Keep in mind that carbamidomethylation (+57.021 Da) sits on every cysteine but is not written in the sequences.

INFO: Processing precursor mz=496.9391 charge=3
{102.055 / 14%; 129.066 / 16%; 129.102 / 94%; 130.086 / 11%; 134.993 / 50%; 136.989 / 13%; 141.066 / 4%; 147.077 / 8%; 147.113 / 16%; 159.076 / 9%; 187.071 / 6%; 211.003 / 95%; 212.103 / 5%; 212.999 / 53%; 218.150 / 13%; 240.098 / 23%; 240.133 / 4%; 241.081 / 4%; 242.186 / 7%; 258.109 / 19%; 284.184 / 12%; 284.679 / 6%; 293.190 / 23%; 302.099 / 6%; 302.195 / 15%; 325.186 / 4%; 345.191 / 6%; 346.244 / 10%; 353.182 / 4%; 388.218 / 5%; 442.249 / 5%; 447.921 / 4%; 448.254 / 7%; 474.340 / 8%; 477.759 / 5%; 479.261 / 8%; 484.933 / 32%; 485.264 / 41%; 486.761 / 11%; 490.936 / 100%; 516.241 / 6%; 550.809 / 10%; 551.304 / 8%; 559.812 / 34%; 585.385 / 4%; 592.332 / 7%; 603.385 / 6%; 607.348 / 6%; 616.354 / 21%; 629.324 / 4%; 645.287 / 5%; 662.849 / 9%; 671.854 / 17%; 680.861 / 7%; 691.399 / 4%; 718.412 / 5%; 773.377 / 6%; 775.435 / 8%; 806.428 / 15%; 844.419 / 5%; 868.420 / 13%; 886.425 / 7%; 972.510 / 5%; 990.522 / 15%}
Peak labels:
| m/z | ion |
|---|---|
| 147.113 | y_1 |
| 218.150 | y_2 |
| 346.244 | y_3 |
| 474.340 | y_4 |
| 603.385 | y_5 |
| 302.195 | y_5++ |
| 718.412 | y_6 |
| 775.435 | y_7 |
| 388.218 | y_7++ |
| 990.522 | y_10 |
| 559.812 | y_11++ |
| 616.354 | y_12++ |
| 258.109 | b_2 |
| 886.425 | b_9 |
| 671.854 | b_13++ |
| 129.102 | y_1-H2O |
| 130.086 | y_1-NH3 |
| 293.190 | y_5-H2O++ |
| 972.510 | y_10-H2O |
| 486.761 | y_10-H2O++ |
| 550.809 | y_11-H2O++ |
| 551.304 | y_11-NH3++ |
| 607.348 | y_12-H2O++ |
| 240.098 | b_2-H2O |
| 241.081 | b_2-NH3 |
| 353.182 | b_3-H2O |
| 868.420 | b_9-H2O |
| 662.849 | b_13-H2O++ |
| 102.055 | a_1 |
| 490.936 | precursor-H2O+++ |
| 141.066 | int(GT-H2O) |
| 159.076 | int(GT) |
| 242.186 | int(IK) |
| 302.099 | int(GDE) |
ID: EQIKGGTGDEKKAK (confidence 99%)
Elemental formula: C62H109N19O23 | Calculated monoisotopic mass: 1487.7944 Da | Share of listed intensity explained: 56% | Observed mass: 1487.795 Da

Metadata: The specimen is from Homo sapiens. The sample: strain: HCC1937; material: cells; extract: HLA class I bound peptides (immunoprecipitation); method: Q Exactive. Fragmentation | HCD.